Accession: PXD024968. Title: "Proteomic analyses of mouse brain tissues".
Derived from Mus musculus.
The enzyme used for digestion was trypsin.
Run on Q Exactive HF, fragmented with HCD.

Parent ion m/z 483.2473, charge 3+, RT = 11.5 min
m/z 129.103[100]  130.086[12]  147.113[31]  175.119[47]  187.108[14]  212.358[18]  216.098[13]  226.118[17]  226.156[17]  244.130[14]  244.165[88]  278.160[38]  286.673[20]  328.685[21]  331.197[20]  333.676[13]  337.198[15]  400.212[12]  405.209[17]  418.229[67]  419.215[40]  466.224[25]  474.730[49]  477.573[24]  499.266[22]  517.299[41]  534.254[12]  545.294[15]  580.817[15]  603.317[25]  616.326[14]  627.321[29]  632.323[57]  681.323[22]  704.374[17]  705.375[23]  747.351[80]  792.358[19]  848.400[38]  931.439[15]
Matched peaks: 147.11 [y1], 244.17 [y2], 331.20 [y3], 418.23 [y4], 517.30 [y5], 632.32 [y6], 747.35 [y7], 848.40 [y8], 244.13 [b2], 931.44 [b8], 466.22 [b8²⁺], 129.10 [y1-H2O], 130.09 [y1-NH3], 226.16 [y2-H2O], 226.12 [b2-H2O], 477.57 [p-NH3³⁺], 187.11 [VS internal]
Possible peptides:
1. KDKEVTDDVSSPK, very high, 99%
Elemental formula: C60H102N16O25
Matched intensity: 56%
Cleavages seen: 9 of 12
Protein: Triadin (Trdn, E9Q9K5)
Protein positions: 632-644
Protein's organism: Mus musculus
Likely interfering peptide: ERFETER, charge 2, m/z 483.74; its peaks: 175.12 [y1], 405.21 [y3], 534.25 [y4], 681.32 [y5], 792.36 [b6]